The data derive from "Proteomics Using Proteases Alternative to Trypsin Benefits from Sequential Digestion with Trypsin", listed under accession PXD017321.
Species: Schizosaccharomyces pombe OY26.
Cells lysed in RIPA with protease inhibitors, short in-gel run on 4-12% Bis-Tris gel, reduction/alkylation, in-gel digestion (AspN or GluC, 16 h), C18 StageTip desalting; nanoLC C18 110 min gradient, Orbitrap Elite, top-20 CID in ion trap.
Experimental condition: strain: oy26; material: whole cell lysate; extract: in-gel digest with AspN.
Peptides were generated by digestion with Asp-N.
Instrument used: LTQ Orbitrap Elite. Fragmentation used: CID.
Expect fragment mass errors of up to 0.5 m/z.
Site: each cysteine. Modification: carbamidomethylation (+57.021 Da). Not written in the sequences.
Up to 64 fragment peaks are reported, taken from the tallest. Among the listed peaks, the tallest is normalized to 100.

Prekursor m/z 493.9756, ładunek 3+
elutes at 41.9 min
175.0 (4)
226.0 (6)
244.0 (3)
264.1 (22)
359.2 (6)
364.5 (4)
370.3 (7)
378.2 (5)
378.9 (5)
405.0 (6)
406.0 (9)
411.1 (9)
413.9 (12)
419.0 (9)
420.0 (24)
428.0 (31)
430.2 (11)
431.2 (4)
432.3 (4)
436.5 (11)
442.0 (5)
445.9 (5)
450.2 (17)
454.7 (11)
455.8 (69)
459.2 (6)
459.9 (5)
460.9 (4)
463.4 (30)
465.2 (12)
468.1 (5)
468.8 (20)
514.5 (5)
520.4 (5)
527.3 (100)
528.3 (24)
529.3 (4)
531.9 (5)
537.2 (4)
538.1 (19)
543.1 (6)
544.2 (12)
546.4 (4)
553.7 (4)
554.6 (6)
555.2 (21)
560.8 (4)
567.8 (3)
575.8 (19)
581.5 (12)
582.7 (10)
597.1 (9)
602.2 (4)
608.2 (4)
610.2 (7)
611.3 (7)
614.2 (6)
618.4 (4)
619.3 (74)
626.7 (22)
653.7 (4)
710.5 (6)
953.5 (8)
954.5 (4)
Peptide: DKQKRVVVPAALR - 99%
Modified residues: none
Chemical formula: C65H118N22O17
Precursor mass error: +0.3 ppm
Matched intensity: 53%
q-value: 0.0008
Observed mass: 1478.905 Da
Cleavage: one end was not made by the enzyme
Fragment assignments:
527.3 → y5
619.3 → y11²⁺
455.8 → y12³⁺
428.0 → b7²⁺
528.3 → y5 isotope
264.1 → y5²⁺
555.2 → y10²⁺
468.8 → b8-NH3²⁺ or b8-H2O²⁺
430.2 → y4
597.1 → b11²⁺
419.0 → b7-H2O²⁺
953.5 → b8
359.2 → y3
378.2 → b6²⁺
431.2 → y4 isotope
954.5 → b8 isotope
175.0 → y1
244.0 → b2